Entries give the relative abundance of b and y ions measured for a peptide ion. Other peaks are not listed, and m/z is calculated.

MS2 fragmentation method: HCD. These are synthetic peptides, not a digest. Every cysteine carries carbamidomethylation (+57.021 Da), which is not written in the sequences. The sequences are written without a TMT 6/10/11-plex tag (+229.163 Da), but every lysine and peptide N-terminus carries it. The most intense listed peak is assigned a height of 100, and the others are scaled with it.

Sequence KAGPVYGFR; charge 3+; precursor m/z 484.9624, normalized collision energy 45
Mz 175.12, y 87, id y1
Mz 294.22, y 17, id b1²⁺
Mz 322.19, y 7, id y2
Mz 329.74, y 13, id b2²⁺
Mz 358.25, y 100, id b3²⁺
Mz 379.21, y 15, id y3
Mz 406.77, y 25, id b4²⁺
Mz 456.31, y 39, id b5²⁺
Mz 537.84, y 9, id b6²⁺
Mz 542.27, y 21, id y4
Mz 566.35, y 7, id b7²⁺
Mz 641.34, y 10, id y5
Mz 658.47, y 3, id b2
Mz 715.49, y 8, id b3
Mz 738.39, y 12, id y6
Mz 795.41, y 17, id y7
Mz 866.45, y 23, id y8
Mz 911.61, y 3, id b5

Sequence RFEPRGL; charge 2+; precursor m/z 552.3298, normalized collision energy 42
Mz 132.10, y 7, id y1
Mz 189.12, y 6, id y2
Mz 380.22, y 4, id b4²⁺
Mz 386.27, y 24, id b1
Mz 442.28, y 100, id y4
Mz 458.27, y 10, id b5²⁺
Mz 486.78, y 8, id b6²⁺
Mz 533.34, y 8, id b2
Mz 571.32, y 4, id y5
Mz 662.38, y 34, id b3
Mz 718.39, y 16, id y6
Mz 759.44, y 3, id b4

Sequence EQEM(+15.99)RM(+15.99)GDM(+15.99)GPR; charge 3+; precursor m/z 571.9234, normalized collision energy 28
Mz 175.12, y 4, id y1
Mz 272.17, y 3, id y2
Mz 329.19, y 4, id y3
Mz 359.21, y 8, id b1
Mz 460.23, y 14, id b5²⁺
Mz 476.23, y 81, id y4
Mz 487.27, y 4, id b2
Mz 533.75, y 4, id b6²⁺
Mz 549.73, y 61, id y9²⁺
Mz 562.26, y 2, id b7²⁺
Mz 616.31, y 46, id b3
Mz 619.77, y 100, id b8²⁺
Mz 648.28, y 5, id y6
Mz 678.28, y 3, id y11²⁺
Mz 693.29, y 2, id b9²⁺
Mz 721.80, y 6, id b10²⁺
Mz 770.33, y 2, id b11²⁺
Mz 795.31, y 1, id y7

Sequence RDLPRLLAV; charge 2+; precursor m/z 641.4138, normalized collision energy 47
Mz 118.09, y 26, id y1
Mz 189.12, y 31, id y2
Mz 356.22, y 15, id b4²⁺
Mz 386.27, y 48, id b1
Mz 434.27, y 54, id b5²⁺
Mz 490.81, y 11, id b6²⁺
Mz 501.30, y 65, id b2
Mz 547.36, y 15, id b7²⁺
Mz 571.39, y 11, id y5
Mz 582.87, y 7, id b8²⁺
Mz 614.38, y 20, id b3
Mz 668.45, y 43, id y6
Mz 711.44, y 26, id b4
Mz 781.53, y 100, id y7
Mz 896.56, y 22, id y8

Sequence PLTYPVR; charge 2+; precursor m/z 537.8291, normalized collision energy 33
Mz 175.12, y 100, id y1
Mz 327.22, y 1, id b1
Mz 371.24, y 8, id y3
Mz 440.31, y 14, id b2
Mz 534.30, y 8, id y4
Mz 541.35, y 33, id b3
Mz 635.35, y 11, id y5
Mz 704.42, y 60, id b4
Mz 748.44, y 7, id y6
Mz 801.47, y 7, id b5
Mz 900.54, y 29, id b6

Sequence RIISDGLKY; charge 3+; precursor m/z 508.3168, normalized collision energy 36
Mz 182.08, y 13, id y1
Mz 193.64, y 6, id b1²⁺
Mz 407.75, y 100, id b5²⁺
Mz 436.26, y 13, id b6²⁺
Mz 492.81, y 8, id b7²⁺
Mz 539.34, y 53, id y2
Mz 612.44, y 6, id b3
Mz 652.42, y 13, id y3
Mz 709.44, y 68, id y4
Mz 814.50, y 18, id b5
Mz 824.47, y 14, id y5
Mz 871.52, y 16, id b6
Mz 911.50, y 11, id y6
Mz 984.60, y 19, id b7

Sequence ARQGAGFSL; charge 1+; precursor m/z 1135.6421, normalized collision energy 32
Mz 301.21, y 29, id b1
Mz 457.31, y 100, id b2
Mz 585.37, y 25, id b3
Mz 642.39, y 12, id b4
Mz 679.34, y 6, id y7
Mz 713.43, y 14, id b5
Mz 770.45, y 12, id b6
Mz 835.44, y 18, id y8
Mz 917.52, y 16, id b7
Mz 1004.55, y 45, id b8

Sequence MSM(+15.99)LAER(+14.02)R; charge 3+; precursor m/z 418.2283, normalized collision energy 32
Mz 173.12, y 100, id y2²⁺
Mz 175.12, y 57, id y1
Mz 237.64, y 5, id y3²⁺
Mz 273.16, y 8, id y4²⁺
Mz 329.70, y 14, id y5²⁺
Mz 345.24, y 11, id y2
Mz 361.21, y 14, id b1
Mz 448.24, y 43, id b2
Mz 474.28, y 10, id y3
Mz 539.78, y 7, id b7²⁺
Mz 545.32, y 11, id y4
Mz 595.28, y 29, id b3
Mz 708.36, y 8, id b4
Mz 908.44, y 8, id b6

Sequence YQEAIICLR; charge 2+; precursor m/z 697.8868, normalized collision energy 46
Mz 175.12, y 68, id y1
Mz 288.20, y 15, id y2
Mz 393.23, y 36, id b1
Mz 448.23, y 9, id y3
Mz 521.29, y 36, id b2
Mz 561.32, y 8, id y4
Mz 650.33, y 100, id b3
Mz 674.40, y 5, id y5
Mz 721.37, y 99, id b4
Mz 745.44, y 15, id y6
Mz 834.46, y 29, id b5
Mz 874.48, y 5, id y7
Mz 947.54, y 4, id b6
Mz 1002.54, y 5, id y8

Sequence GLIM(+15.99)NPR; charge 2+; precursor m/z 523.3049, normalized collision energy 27
Mz 175.12, y 33, id y1
Mz 272.17, y 100, id y2
Mz 287.19, y 28, id b1
Mz 386.21, y 17, id y3
Mz 400.28, y 56, id b2
Mz 513.36, y 76, id b3
Mz 533.25, y 11, id y4
Mz 646.33, y 19, id y5
Mz 660.40, y 37, id b4
Mz 759.42, y 15, id y6
Mz 774.44, y 98, id b5
Mz 871.49, y 7, id b6

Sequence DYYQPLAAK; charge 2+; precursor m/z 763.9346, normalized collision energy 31
Mz 345.20, y 25, id b1
Mz 376.28, y 23, id y1
Mz 447.31, y 20, id y2
Mz 508.26, y 21, id b2
Mz 518.35, y 21, id y3
Mz 631.43, y 6, id y4
Mz 671.32, y 36, id b3
Mz 728.49, y 100, id y5
Mz 799.38, y 83, id b4
Mz 856.55, y 14, id y6
Mz 1009.52, y 13, id b6
Mz 1019.61, y 16, id y7
Mz 1080.56, y 16, id b7
Mz 1151.59, y 12, id b8
Mz 1182.67, y 12, id y8

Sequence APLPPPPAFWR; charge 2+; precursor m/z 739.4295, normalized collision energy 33
Mz 175.12, y 9, id y1
Mz 301.21, y 100, id b1
Mz 361.20, y 1, id y2
Mz 387.21, y 5, id y6²⁺
Mz 398.26, y 10, id b2
Mz 435.73, y 7, id y7²⁺
Mz 484.26, y 28, id y8²⁺
Mz 511.34, y 50, id b3
Mz 608.40, y 4, id b4
Mz 676.36, y 2, id y5
Mz 773.41, y 5, id y6
Mz 870.46, y 9, id y7
Mz 967.51, y 32, id y8
Mz 970.59, y 2, id b8
Mz 1080.60, y 2, id y9
Mz 1117.66, y 2, id b9
Mz 1177.65, y 37, id y10